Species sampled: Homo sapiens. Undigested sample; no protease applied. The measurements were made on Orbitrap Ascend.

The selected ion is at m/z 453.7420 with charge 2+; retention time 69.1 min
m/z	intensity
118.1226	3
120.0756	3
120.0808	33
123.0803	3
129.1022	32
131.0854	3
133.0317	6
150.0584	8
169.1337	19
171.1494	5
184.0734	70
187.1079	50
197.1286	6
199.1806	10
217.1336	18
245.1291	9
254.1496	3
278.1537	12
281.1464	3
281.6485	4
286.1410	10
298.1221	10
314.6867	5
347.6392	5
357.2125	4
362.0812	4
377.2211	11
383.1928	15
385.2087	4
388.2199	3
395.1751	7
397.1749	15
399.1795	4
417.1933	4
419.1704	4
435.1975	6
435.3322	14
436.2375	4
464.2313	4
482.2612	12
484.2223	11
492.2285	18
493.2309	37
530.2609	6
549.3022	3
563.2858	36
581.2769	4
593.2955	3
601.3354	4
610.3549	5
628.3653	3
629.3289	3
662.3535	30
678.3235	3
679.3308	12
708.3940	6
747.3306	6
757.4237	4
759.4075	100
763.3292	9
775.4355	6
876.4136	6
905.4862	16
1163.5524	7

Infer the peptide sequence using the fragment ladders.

Neutral mass 905.469 Da (precursor m/z 453.7420, 2+).

The y ions, taken from the C-terminus, build up from water plus a proton (19.018):
y1 150.0584: +131.0406 = M
y2 278.1537: +128.0953 = K
y3 377.2211: +99.0674 = V
y? 563.2858: +186.0647 = perhaps W, or A + D, or E + G (order unknown)
y? 662.3535: +99.0677 = V
y? 759.4075: +97.0540 = P
Gap from the last y ion to MH+: 147.07 = F

b ladder, read from the N-terminal end, beginning with a proton (1.007):
b2 245.1291: +244.1218 = perhaps F + P, or L/I + M (order unknown)
b? 530.2609: +285.1318 = perhaps E + R, or V + W (order unknown)
b? 629.3289: +99.0680 = V
b? 757.4237: +128.0948 = K
From the final b ion to the whole peptide (MH+ minus water): 131.04 = M

These singly charged ions give only part of the sequence: FPV[186.0647]VKM.

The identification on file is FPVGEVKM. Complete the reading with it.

186.0647 Da is GE, whose residues add up to 186.064.
Its calculated mass is 905.468 Da, and the precursor gives 905.469.

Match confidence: 0.99
Peak identities: 150.0584 is y1, 278.1537 is y2, 377.2211 is y3, 563.2858 is y5, 662.3535 is y6, 759.4075 is y7, 245.1291 is b2, 530.2609 is b5, 629.3289 is b6, 757.4237 is b7, 217.1336 is a2, 601.3354 is a6, 254.1496 is internal PVG, 286.1410 is internal VGE, 357.2125 is internal EVK, 383.1928 is internal PVGE, 385.2087 is internal VGEV, 482.2612 is internal PVGEV, 610.3549 is internal PVGEVK, 120.0808 is F immonium